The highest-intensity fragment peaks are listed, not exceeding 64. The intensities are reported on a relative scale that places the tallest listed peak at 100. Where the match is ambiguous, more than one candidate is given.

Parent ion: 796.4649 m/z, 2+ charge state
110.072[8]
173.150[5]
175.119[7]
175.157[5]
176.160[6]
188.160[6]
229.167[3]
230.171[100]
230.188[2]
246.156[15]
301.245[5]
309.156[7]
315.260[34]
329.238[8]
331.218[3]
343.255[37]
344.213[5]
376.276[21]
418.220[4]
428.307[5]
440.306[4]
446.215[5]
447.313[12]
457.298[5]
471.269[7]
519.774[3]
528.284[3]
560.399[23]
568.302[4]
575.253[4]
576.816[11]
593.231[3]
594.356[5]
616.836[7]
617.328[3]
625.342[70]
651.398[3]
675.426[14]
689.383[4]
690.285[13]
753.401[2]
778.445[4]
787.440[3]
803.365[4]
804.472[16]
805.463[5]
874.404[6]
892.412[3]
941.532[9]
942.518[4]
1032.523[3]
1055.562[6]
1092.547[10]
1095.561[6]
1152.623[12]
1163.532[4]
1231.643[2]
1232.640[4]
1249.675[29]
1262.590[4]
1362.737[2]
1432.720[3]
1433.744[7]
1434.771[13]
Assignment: (tmt)-LPPNHEDLAK(tmt)
Match confidence: very high
Modified residues: a TMT 6/10/11-plex tag on the N-terminus and a TMT 6/10/11-plex tag on K10; Chemical formula: C66[13C]8H120N16[15N]2O20; Precursor error: +1.1 ppm; Matched intensity: 72%; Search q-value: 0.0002; Protein match: Mast cell carboxypeptidase A (CPA3, P15088); Order not fixed by the main ion series: none
Labelled peaks:
110.072[8] <H immonium>
173.150[5] <none>
175.119[7] <none>
175.157[5] <none>
176.160[6] <none>
188.160[6] <none>
229.167[3] <none>
230.171[100] <cleaved tag>
230.188[2] <none>
246.156[15] <none>
301.245[5] <none>
309.156[7] <int. PPN>
315.260[34] <a_1>
329.238[8] <none>
331.218[3] <none>
343.255[37] <b_1>
344.213[5] <none>
376.276[21] <y_1>
418.220[4] <none>
428.307[5] <none>
440.306[4] <b_2>
446.215[5] <int. PPNH>
447.313[12] <y_2>
457.298[5] <none>
471.269[7] <y_6++>
519.774[3] <y_7-NH3++>
528.284[3] <y_7++>
560.399[23] <y_3>
568.302[4] <y_8-NH3++>
575.253[4] <none>
576.816[11] <y_8++>
593.231[3] <int. PNHED>
594.356[5] <none>
616.836[7] <none>
617.328[3] <none>
625.342[70] <y_9++>
651.398[3] <b_4>
675.426[14] <y_4>
689.383[4] <none>
690.285[13] <int. PPNHED>
753.401[2] <none>
778.445[4] <none>
787.440[3] <y_5-NH3>
803.365[4] <none>
804.472[16] <y_5>
805.463[5] <none>
874.404[6] <none>
892.412[3] <none>
941.532[9] <y_6>
942.518[4] <none>
1032.523[3] <b_7>
1055.562[6] <y_7>
1092.547[10] <none>
1095.561[6] <none>
1152.623[12] <y_8>
1163.532[4] <none>
1231.643[2] <none>
1232.640[4] <y_9-NH3>
1249.675[29] <y_9>
1262.590[4] <none>
1362.737[2] <none>
1432.720[3] <none>
1433.744[7] <none>
1434.771[13] <none>

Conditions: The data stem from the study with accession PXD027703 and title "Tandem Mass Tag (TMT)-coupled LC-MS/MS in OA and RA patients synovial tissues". Sample species: Homo sapiens. Experimental condition: run type: fraction series; material: synovial tissue; mixed groups: rheumatoid arthritis pools and osteoarthritis pools; extract: high pH reversed-phase peptide fraction. Proteolysis: trypsin. Fragment spectra were generated by HCD and measured on Q Exactive.